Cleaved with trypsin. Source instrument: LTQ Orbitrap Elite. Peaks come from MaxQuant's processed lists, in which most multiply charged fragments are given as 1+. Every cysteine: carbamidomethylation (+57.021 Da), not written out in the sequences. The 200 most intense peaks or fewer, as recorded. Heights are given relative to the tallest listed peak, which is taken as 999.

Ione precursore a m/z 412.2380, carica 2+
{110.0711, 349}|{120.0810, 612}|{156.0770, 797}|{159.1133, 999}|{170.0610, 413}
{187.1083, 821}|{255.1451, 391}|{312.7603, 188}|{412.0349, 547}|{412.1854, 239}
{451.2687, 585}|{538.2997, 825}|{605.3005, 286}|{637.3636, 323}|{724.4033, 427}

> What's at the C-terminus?
It is histidine (H).

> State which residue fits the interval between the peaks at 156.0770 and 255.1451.
The spacing of 99.0681 matches valine (V), whose residue mass is 99.0684.

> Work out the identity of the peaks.
y1 +H (156.0770), y2 +V (255.1451), y4 +PV (451.2687), y5 +S (538.2997), y6 +V (637.3636), y7 +S (724.4033), b2 +VS (187.1083), a2 (159.1133), immonium H (110.0711)

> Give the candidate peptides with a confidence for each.
VSVSPVVH, probability 99%

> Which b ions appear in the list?
b2.

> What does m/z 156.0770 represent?
m/z 156.0770 is y1: the last residue (H), charge 1+.

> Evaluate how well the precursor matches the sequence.
Theoretical m/z = 412.2373, thus error = +1.8 ppm.